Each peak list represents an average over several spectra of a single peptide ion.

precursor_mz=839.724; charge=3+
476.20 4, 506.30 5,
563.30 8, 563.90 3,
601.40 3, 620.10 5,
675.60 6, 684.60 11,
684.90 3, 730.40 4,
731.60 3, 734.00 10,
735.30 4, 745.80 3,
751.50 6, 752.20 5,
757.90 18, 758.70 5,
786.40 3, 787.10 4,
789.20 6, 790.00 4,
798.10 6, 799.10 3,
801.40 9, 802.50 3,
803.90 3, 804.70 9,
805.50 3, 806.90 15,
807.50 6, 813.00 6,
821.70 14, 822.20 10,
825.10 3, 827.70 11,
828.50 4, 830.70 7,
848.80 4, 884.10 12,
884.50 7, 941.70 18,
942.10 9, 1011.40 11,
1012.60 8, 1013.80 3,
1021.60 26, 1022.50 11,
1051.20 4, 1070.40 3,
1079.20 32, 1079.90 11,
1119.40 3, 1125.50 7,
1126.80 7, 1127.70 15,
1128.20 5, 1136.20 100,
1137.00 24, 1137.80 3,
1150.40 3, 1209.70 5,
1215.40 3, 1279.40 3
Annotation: y5+ = 601.40 | y6+ = 730.40 | y7+ = 801.40 | y9+ = 1011.40 | y10+ = 1125.50 | y10++ = 563.30 | y12++ = 684.60 | y13++ = 734.00 | y16++ = 884.10 | y17++ = 941.70 | y18++ = 1021.60 | y19++ = 1079.20 | y20++ = 1136.20 | y20+++ = 757.90 | y21++ = 1209.70 | y21+++ = 806.90 | b4+ = 476.20 | b7+ = 822.20 | b10+ = 1150.40 | b11+ = 1279.40 | y9+ isotope = 1012.60
Proposed peptides:
* VFNDC[+57.0215]DATQVEINPLAETTDHK	high, 99%
Explained intensity: 56% | Protein match: Succinate--CoA ligase [ADP-forming] subunit beta, mitochondrial (SPCC1620.08, O94415) | Taxon: Schizosaccharomyces pombe

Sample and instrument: Source organism: Schizosaccharomyces pombe. Frag. method: CID. Fragment m/z values are accurate only to about 0.5.